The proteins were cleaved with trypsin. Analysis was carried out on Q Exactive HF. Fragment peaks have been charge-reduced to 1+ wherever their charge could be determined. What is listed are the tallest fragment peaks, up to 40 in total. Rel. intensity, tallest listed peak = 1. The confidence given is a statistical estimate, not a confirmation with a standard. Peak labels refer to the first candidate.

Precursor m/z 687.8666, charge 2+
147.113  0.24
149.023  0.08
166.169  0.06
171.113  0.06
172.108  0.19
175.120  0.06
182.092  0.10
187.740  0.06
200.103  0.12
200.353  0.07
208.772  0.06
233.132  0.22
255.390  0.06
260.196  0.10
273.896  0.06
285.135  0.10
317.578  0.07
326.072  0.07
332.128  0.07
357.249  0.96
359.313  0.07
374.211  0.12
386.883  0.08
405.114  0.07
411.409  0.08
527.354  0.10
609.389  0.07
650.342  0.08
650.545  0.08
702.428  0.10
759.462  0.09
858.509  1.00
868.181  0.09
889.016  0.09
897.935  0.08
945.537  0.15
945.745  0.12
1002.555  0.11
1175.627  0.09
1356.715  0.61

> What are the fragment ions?
147.113 is y1 | 171.113 is int GI | 172.108 is a2 | 182.092 is b2-H2O | 200.103 is b2 | 260.196 is y2 | 357.249 is y3 | 527.354 is y5 | 858.509 is y8 | 945.537 is y9 | 1175.627 is y11

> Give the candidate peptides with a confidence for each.
- QATESPAYGIPLK (0.99)

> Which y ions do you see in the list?
y1, y2, y3, y5, y8, y9 and y11.

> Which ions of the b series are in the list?
b2.

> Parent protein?
Receptor expression-enhancing protein 3 (Reep3, Q99KK1), residues 182 to 194.

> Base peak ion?
Peak m/z 858.509 -> y8: the last 8 residues (PAYGIPLK), charge 1+.